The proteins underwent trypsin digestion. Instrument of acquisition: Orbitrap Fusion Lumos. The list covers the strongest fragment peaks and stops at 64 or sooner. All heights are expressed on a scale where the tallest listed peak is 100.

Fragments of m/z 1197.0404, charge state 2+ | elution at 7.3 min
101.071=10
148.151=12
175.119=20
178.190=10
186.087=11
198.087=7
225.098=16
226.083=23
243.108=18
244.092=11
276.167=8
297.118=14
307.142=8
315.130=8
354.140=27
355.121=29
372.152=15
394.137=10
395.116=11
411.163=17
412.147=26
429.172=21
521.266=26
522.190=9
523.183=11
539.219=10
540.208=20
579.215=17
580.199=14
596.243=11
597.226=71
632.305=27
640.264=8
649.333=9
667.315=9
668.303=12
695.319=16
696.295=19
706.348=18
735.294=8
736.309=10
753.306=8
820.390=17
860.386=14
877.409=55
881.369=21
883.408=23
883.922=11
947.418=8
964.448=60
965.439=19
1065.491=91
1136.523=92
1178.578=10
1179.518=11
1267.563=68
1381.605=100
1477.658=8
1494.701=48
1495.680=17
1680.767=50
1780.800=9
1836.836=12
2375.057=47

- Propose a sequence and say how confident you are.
  QNEGQGVGEINMATSGNGQGSTTR (99%)

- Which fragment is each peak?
  y14 = 1381.605, y12 = 1136.523, y11 = 1065.491, b6-NH3 = 597.226, y13 = 1267.563, y10 = 964.448, y9 = 877.409, y17 = 1680.767, y15 = 1494.701, b3-NH3 = 355.121, b3-H2O = 354.140, y6-NH3 = 632.305, y5 = 521.266, b4-NH3 = 412.147, b2-NH3 = 226.083, b9-H2O = 881.369, b4 = 429.172, y1 = 175.119, b5-NH3 = 540.208, b7-NH3 = 696.295, y7 = 706.348, b2 = 243.108, b4-H2O = 411.163, y8 = 820.390, b2-H2O = 225.098, b7-H2O = 695.319, b3 = 372.152, int EGQ-H2O = 297.118, y9-NH3 = 860.386, y19 = 1836.836, b6-H2O = 596.243, int GQ = 186.087, int NE = 244.092, a1 = 101.071, b5-H2O = 539.219, y6 = 649.333, y10-NH3 = 947.418, y2 = 276.167, b8-NH3 = 753.306, y15-NH3 = 1477.658, int EGQ = 315.130

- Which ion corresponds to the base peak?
  Assignment for m/z 1381.605: y14, i.e. the last 14 residues (NMATSGNGQGSTTR), charge 1+.

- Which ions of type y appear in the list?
  y1, y2, y5, y6, y7, y8, y9, y10, y11, y12, y13, y14, y15, y17 and y19.

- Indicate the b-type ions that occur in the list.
  b2, b3 and b4.

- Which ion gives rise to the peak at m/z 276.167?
  m/z 276.167, ion y2, the last 2 residues (TR), charge 1+.